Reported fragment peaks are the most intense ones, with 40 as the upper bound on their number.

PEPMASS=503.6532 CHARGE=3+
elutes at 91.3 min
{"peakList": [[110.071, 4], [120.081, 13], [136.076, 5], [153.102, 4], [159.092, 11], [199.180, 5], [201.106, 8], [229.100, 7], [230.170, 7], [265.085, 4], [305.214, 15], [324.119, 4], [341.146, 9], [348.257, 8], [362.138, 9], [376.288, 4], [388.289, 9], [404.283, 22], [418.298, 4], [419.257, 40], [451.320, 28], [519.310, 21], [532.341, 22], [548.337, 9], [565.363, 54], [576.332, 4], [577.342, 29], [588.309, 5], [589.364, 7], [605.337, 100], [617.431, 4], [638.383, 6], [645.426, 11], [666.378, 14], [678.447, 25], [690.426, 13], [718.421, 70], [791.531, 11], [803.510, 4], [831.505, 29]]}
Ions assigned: y1 451.320, y2 565.363, y3 678.447, y4 791.531, b1 419.257, b2 605.337, b3 718.421, b4 831.505, y2-NH3 548.337, b2-NH3 588.309, a2 577.342, a3 690.426, a4 803.510, W immonium 159.092, whole tag 305.214
Suggested sequence: [+304.2071]-NWLLLNK[+304.2071]
Confidence: 99%
Calculated monoisotopic mass: 1507.9372 Da
Precursor error: +0.4 ppm
Share of listed intensity explained: 68%
Cleavages seen: 6 of 6
Precursor neutral mass: 1507.938 Da
Order not fixed by the main ion series: none

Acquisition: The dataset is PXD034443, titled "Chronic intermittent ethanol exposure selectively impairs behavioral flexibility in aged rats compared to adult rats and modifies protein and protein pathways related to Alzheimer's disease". Origin (species): Rattus norvegicus. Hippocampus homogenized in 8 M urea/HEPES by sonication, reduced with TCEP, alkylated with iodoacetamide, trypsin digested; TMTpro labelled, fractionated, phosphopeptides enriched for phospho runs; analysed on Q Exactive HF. Recorded for this sample: material: hippocampus; time: young adult (8 weeks old at start); tmt mix: ethanol gavage and water gavage rats; fraction: 1. The proteins were cleaved with trypsin. Spectra were acquired on Q Exactive HF.